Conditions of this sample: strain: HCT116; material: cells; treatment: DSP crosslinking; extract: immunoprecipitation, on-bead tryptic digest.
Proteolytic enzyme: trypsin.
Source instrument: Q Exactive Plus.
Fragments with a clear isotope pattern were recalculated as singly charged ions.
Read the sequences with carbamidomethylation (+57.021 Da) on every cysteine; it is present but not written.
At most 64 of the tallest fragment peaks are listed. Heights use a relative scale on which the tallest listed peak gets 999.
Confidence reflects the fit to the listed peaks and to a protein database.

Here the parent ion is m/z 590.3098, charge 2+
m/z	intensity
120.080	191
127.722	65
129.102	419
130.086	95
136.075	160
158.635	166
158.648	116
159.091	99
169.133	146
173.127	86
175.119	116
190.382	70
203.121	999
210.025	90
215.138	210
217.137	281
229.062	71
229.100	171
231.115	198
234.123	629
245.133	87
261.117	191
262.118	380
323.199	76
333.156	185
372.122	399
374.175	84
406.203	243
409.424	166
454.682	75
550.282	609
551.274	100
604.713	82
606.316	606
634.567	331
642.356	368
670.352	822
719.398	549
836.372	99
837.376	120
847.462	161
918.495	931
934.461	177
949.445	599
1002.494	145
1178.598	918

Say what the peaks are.
175.119 y1 | 406.203 y4 | 606.316 y6 | 719.398 y7 | 847.462 y8 | 918.495 y9 | 262.118 b2 | 333.156 b3 | 234.123 a2 | 120.080 imm(F)

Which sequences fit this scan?
NFAQLTVSGSR (very strong, 99%)

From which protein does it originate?
Replication factor C subunit 4 (RFC4, P35249), residues 125 to 135.